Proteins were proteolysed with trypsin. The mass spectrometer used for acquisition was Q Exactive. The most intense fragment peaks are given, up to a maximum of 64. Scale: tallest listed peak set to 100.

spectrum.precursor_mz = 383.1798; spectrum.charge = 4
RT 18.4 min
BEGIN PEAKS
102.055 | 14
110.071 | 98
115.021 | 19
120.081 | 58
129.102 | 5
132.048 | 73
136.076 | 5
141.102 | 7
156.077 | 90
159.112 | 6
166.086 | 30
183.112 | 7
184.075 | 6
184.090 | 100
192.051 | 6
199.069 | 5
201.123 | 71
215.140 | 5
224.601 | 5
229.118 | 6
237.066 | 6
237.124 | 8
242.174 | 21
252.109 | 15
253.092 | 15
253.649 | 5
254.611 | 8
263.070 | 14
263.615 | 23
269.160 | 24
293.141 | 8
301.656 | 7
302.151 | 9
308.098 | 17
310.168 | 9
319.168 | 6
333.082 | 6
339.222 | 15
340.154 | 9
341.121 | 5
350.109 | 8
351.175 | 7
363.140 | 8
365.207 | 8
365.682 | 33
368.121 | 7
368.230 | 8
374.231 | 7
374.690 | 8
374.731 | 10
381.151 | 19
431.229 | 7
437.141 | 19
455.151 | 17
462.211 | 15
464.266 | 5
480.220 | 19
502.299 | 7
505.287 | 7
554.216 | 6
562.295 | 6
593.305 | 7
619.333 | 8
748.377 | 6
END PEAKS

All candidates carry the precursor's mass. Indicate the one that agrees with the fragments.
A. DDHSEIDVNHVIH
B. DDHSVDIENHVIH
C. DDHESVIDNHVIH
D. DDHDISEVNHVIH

DDHSVDIENHVIH, listed as B.

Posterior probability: 99%
Labelled peaks:
mz,ion
102.055,imm(E)
110.071,imm(H)
156.077,y1
269.160,y2
301.656,y5-NH3^2
310.168,y5^2
350.109,b3-H2O
351.175,int NHV
363.140,int ENH-H2O
365.682,y6-H2O^2
368.121,b3
368.230,y3
374.690,y6^2
381.151,int ENH
431.229,y7^2
437.141,b4-H2O
455.151,b4
480.220,int ENHV
505.287,y4
554.216,b5
619.333,y5
748.377,y6